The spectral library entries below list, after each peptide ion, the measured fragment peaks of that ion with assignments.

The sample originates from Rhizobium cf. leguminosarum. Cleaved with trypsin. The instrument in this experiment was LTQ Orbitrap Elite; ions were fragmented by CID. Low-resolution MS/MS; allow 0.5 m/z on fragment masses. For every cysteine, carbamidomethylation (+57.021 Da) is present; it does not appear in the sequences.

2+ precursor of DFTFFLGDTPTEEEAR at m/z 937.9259
346.00 42 b3-H2O
378.12 38
471.02 62
493.14 61 b4-H2O
504.13 60 y4
528.10 31
554.22 47
555.28 59
561.10 39
572.23 32
579.02 31
583.12 39
615.07 32
630.23 35 a5
633.10 51 y5
640.17 77 b5-H2O
641.22 32
643.18 73
658.20 171 b5
659.28 33 b5 13C
728.27 31
734.46 58
738.28 43
753.34 167 b6-H2O
756.21 157 y13(2+)
756.86 32
757.21 50
771.32 258 b6
784.26 32
797.93 59
806.83 94 y14(2+)
807.28 49
810.28 41 b7-H2O
826.13 36
828.30 108 b7
831.28 436 y7
832.10 38 y7 13C
832.53 37
834.33 33
835.34 49
835.97 33
842.04 65
869.61 36
871.19 37
881.36 31
888.37 230
890.60 39
902.38 55
905.34 45
905.73 42
906.37 53
907.77 35
910.35 32
914.36 63 y8-H2O
914.77 60
915.55 41
916.12 41
919.40 60
919.91 178
920.35 95
926.17 55
928.56 60
941.64 44
943.34 36 b8
980.37 35
1026.41 69 b9-H2O
1029.33 81 y9-H2O
1035.76 40
1044.37 302 b9
1045.21 32 b9 13C
1047.36 188 y9
1048.49 45 y9 13C
1075.77 32
1086.40 213 y10-H2O
1104.38 999 y10
1105.24 101 y10 13C
1105.90 56
1106.54 146
1111.36 39
1127.47 34
1154.43 48
1199.57 68 y11-H2O
1211.61 41
1217.48 427 y11
1218.49 51 y11 13C
1259.64 37
1262.71 45
1291.64 154
1292.46 84
1346.65 42
1364.63 235 y12
1369.57 125
1371.72 32
1408.62 31
1482.72 32
1511.56 38 y13
1512.55 44 y13 13C
1631.58 50
1682.65 31 b15-H2O
1700.74 57 b15
Certainty: 0.99